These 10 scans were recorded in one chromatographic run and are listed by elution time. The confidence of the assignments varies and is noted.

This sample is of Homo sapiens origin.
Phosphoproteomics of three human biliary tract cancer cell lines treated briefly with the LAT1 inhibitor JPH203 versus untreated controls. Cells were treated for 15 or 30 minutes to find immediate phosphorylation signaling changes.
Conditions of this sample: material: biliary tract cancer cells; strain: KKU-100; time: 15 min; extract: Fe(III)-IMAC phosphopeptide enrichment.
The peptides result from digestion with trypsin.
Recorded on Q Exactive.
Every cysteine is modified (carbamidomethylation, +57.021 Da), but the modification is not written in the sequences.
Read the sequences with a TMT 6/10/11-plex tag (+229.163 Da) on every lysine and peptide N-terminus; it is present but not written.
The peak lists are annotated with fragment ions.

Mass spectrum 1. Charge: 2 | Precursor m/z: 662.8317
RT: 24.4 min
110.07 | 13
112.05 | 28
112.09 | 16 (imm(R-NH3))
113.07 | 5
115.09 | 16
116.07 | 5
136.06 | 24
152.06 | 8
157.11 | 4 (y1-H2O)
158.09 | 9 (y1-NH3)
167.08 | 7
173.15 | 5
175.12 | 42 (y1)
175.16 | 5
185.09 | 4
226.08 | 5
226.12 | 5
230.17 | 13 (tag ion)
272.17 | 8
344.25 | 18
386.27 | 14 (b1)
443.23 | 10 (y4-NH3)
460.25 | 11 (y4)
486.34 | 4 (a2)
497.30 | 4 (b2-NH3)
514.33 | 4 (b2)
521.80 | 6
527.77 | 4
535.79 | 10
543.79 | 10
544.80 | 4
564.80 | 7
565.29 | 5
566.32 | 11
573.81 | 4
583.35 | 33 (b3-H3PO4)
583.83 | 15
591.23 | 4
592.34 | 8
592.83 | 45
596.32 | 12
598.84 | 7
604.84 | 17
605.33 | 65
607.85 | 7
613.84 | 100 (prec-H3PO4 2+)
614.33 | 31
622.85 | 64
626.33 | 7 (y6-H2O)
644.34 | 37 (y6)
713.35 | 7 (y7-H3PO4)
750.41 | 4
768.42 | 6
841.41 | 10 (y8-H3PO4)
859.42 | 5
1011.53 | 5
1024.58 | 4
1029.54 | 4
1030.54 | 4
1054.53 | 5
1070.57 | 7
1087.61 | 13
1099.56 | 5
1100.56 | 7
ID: RQS[+79.9663]PSPSTR [very strong]

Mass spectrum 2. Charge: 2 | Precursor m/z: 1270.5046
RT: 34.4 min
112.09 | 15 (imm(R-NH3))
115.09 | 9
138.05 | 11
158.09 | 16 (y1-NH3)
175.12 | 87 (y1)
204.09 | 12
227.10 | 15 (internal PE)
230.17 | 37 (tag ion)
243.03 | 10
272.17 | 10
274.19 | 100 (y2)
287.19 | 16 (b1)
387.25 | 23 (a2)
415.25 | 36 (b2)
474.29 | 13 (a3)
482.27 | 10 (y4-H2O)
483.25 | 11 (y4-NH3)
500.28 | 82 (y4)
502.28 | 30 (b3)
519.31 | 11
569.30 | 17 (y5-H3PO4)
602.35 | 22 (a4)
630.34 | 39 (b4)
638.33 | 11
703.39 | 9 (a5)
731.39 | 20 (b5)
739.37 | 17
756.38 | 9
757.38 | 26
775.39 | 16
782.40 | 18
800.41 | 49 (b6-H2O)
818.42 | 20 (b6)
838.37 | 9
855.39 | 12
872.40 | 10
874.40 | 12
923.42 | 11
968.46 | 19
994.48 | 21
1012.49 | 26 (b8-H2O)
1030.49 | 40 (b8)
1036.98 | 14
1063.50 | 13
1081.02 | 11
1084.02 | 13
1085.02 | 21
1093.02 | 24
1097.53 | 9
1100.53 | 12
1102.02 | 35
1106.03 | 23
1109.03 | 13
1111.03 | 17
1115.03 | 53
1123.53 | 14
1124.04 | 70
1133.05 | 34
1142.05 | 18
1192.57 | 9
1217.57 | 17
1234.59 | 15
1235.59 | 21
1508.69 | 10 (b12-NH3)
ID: GQSQTSPDHRSDT[+79.9663]S[+79.9663]S[+79.9663]PEVR [weak] or GQSQTSPDHRS[+79.9663]DTS[+79.9663]S[+79.9663]PEVR [very weak] or GQSQTS[+79.9663]PDHRS[+79.9663]DTSS[+79.9663]PEVR [very weak] or GQSQTSPDHRS[+79.9663]DT[+79.9663]SS[+79.9663]PEVR [very weak]

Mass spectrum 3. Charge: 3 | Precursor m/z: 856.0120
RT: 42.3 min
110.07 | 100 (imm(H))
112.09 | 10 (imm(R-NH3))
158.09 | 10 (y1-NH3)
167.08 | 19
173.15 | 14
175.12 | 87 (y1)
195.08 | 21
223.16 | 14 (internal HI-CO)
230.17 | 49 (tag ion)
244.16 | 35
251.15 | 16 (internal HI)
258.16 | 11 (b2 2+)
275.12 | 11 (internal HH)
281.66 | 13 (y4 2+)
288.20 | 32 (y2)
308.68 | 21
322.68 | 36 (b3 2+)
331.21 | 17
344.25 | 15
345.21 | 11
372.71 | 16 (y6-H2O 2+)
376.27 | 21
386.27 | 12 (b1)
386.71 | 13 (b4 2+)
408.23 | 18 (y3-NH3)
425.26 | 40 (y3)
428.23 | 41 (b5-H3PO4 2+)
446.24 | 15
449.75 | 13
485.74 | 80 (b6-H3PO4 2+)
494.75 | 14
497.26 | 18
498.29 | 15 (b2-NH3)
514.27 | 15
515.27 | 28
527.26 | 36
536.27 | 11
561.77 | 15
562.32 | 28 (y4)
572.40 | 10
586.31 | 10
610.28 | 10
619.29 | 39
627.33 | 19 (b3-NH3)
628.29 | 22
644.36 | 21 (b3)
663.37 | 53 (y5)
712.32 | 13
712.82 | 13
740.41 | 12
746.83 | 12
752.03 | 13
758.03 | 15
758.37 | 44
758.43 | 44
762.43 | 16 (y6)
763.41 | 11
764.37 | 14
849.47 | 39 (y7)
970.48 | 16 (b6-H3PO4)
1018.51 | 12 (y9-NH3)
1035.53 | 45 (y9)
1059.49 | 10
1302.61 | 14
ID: REEQT[+79.9663]DT[+79.9663]S[+79.9663]DGESVTHHIR [very strong]

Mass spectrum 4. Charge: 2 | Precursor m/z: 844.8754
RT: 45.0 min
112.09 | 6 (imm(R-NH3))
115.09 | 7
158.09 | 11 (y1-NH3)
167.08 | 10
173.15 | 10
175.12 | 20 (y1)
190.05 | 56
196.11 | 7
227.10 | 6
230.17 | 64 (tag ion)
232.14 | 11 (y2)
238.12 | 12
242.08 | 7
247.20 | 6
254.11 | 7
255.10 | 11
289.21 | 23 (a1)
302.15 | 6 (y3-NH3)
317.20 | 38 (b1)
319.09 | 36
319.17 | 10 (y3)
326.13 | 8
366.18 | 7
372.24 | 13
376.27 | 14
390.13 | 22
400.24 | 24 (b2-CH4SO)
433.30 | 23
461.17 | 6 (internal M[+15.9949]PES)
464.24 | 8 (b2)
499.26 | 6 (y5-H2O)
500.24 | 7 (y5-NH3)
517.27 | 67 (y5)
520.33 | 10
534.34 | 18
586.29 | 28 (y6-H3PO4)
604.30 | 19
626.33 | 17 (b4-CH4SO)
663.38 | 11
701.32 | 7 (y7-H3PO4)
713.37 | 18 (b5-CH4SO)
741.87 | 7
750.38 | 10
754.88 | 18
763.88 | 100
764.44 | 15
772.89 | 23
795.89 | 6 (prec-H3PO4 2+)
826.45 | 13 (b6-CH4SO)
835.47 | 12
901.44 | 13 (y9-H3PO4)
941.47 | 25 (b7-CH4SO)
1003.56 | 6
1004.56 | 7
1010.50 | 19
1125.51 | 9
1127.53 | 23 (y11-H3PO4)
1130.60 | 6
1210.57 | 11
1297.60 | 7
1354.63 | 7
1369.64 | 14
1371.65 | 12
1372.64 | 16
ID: SM[+15.9949]PESLDS[+79.9663]PTSGR [moderate] or SM[+15.9949]PES[+79.9663]LDSPTSGR [very weak]

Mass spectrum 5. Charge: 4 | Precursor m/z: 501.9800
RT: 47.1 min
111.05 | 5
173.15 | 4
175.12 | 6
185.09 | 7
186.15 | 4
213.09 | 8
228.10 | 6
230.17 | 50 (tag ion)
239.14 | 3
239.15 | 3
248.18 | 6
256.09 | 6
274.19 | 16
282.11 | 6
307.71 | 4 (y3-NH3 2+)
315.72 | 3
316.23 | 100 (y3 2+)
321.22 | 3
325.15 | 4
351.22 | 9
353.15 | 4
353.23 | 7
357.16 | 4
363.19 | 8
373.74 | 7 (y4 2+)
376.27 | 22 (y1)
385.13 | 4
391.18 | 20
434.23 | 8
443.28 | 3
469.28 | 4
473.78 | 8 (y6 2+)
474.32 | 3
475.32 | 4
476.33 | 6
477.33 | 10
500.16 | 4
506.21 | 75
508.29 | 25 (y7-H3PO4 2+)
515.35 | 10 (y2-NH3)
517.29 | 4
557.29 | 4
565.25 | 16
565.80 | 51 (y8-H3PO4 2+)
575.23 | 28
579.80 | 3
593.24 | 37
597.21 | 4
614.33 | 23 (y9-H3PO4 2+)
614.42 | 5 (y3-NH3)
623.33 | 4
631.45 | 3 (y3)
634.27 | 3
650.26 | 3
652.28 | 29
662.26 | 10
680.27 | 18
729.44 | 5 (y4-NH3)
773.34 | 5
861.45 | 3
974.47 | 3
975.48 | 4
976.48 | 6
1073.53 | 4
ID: CDSSPDS[+79.9663]AEDVRK as its M+1 isotope [weak]

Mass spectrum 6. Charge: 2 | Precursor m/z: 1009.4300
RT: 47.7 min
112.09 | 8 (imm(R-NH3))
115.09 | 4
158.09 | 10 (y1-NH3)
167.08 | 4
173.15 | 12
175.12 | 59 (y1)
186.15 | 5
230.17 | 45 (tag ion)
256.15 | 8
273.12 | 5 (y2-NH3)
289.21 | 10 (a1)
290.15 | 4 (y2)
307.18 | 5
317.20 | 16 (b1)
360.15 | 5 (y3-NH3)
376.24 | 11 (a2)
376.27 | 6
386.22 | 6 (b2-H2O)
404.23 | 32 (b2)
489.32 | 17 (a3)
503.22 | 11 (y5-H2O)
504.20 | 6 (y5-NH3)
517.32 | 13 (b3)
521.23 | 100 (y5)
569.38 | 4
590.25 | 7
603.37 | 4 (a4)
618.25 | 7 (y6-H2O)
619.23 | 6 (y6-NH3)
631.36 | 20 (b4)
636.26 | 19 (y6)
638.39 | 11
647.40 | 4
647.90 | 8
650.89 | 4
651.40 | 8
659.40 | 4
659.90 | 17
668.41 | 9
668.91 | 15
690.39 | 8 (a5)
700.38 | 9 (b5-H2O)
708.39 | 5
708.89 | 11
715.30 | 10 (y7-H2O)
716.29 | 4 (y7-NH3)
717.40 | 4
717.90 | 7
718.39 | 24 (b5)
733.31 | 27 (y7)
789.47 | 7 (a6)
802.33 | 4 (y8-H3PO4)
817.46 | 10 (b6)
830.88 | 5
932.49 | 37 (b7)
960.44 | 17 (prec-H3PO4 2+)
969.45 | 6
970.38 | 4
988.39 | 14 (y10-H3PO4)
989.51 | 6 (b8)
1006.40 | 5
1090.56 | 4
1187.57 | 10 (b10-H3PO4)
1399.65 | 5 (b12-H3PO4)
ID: SSINSVDGES[+79.9663]PN[+0.9840]GSSDR [strong]

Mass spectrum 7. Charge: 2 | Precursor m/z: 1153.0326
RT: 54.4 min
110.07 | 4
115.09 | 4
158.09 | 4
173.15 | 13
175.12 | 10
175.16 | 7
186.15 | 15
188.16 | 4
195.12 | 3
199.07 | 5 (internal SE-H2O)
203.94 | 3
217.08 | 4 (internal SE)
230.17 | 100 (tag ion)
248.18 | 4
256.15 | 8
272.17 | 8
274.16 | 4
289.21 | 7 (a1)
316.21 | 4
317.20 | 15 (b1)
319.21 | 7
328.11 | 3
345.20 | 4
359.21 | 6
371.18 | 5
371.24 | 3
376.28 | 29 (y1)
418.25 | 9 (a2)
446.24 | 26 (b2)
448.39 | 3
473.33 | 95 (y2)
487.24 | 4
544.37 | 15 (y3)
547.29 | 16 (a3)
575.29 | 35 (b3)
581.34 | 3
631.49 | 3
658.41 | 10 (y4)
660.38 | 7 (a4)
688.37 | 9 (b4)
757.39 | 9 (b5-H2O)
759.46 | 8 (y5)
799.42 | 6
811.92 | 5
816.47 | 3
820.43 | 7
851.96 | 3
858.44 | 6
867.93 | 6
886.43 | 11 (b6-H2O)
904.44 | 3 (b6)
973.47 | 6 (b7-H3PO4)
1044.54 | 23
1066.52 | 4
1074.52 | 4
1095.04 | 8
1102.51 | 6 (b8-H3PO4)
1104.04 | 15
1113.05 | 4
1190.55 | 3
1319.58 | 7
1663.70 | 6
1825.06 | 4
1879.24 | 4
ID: SEEISES[+79.9663]ESEETNAPK as its M+1 isotope [moderate] or SEEIS[+79.9663]ESESEETNAPK as its M+1 isotope [very weak] or SEEISESES[+79.9663]EETNAPK as its M+1 isotope [very weak]

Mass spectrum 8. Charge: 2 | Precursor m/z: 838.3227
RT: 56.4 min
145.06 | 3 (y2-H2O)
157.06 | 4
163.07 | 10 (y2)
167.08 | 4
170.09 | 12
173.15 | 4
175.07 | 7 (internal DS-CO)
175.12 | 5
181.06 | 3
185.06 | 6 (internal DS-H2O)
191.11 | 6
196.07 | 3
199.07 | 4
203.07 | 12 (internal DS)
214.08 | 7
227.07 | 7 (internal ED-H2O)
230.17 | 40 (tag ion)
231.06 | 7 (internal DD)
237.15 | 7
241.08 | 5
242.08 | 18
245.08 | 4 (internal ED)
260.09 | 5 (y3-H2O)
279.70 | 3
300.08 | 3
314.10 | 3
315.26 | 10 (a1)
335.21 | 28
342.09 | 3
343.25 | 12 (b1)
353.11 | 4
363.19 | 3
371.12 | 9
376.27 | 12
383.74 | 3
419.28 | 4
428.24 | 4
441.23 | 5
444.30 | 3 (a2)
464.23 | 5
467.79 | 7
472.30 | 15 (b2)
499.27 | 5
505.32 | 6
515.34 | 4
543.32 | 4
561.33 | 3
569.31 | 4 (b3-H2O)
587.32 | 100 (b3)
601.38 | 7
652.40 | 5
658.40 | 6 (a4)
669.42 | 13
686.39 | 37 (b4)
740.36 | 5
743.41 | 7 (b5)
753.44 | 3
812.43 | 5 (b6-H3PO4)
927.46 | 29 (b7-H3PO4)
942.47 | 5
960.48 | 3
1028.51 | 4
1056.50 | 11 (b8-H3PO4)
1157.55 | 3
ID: IEDVGS[+79.9663]DEEDDSG [very strong]

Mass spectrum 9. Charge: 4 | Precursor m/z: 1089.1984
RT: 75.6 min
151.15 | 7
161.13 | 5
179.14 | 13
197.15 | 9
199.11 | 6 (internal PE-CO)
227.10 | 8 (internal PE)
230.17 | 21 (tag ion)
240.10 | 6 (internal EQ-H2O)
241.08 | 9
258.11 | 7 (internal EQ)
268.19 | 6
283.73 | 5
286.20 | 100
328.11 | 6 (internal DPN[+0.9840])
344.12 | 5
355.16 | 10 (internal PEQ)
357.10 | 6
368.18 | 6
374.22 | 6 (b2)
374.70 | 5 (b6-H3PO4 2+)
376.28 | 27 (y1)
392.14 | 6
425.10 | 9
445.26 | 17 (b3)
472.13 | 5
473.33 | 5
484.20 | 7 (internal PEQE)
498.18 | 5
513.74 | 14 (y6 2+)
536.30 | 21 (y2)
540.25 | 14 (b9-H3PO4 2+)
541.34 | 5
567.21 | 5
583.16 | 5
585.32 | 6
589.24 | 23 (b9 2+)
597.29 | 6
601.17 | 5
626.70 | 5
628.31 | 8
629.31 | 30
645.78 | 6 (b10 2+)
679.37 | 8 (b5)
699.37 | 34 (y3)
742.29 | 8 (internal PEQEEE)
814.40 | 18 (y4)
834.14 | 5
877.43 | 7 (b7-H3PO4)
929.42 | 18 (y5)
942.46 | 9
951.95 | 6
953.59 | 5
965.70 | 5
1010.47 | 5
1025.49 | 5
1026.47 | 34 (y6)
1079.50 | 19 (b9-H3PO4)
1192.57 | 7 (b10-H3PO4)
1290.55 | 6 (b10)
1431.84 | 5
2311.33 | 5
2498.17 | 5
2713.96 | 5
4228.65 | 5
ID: GSAPHS[+79.9663]ESDLPEQEEEILGS[+79.9663]DDDEQEDPN[+0.9840]DYCK [strong]

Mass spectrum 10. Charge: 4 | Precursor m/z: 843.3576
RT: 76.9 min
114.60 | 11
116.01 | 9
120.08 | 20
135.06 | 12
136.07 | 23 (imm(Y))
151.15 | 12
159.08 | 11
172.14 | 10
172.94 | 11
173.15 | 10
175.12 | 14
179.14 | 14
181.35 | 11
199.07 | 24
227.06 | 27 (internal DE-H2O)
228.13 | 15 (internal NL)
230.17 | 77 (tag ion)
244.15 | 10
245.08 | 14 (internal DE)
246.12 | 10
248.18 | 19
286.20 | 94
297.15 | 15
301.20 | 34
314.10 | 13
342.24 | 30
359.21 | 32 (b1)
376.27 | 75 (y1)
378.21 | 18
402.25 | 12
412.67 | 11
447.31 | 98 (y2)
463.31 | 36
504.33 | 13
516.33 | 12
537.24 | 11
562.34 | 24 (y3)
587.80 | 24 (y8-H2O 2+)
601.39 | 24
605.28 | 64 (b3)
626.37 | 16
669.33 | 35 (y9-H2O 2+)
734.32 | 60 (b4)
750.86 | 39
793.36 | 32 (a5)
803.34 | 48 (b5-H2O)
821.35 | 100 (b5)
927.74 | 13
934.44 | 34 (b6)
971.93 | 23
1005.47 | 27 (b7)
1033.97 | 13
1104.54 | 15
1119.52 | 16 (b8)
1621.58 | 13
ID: EMDESLANLS[+79.9663]EDEY[+79.9663]YSEEERN[+0.9840]AK [weak] or EMDESLANLS[+79.9663]EDEYY[+79.9663]SEEERNAK as its M+1 isotope [very weak] or EMDESLANLSEDEYY[+79.9663]S[+79.9663]EEERNAK as its M+1 isotope [very weak] or EMDESLANLS[+79.9663]EDEY[+79.9663]YSEEERNAK as its M+1 isotope [very weak]